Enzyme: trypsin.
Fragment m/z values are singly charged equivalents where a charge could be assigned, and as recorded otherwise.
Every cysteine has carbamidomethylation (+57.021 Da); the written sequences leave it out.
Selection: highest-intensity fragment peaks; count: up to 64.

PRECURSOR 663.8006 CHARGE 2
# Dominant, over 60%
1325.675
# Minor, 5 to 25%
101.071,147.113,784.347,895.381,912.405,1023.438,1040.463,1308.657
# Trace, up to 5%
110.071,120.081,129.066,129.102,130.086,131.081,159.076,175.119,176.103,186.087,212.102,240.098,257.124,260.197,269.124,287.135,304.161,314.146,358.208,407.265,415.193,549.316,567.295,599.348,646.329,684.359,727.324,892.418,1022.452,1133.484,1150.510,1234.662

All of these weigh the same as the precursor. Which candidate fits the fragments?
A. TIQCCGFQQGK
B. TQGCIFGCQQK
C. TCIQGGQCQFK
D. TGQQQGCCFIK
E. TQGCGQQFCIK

D, namely TGQQQGCCFIK. Matching b and y ions: 2 for A, 3 for B, 1 for C, 11 for D and 5 for E.

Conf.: very high, 99%
Ions assigned:
| m/z | ion |
|---|---|
| 101.071 | immonium Q |
| 120.081 | immonium F |
| 129.102 | y1-H2O |
| 130.086 | y1-NH3 |
| 131.081 | a2 |
| 147.113 | y1 |
| 159.076 | b2 |
| 260.197 | y2 |
| 269.124 | b3-H2O |
| 287.135 | b3 |
| 314.146 | internal GQQ |
| 407.265 | y3 |
| 415.193 | b4 |
| 567.295 | y4 |
| 727.324 | y5 |
| 784.347 | y6 |
| 895.381 | y7-NH3 |
| 912.405 | y7 |
| 1023.438 | y8-NH3 |
| 1040.463 | y8 |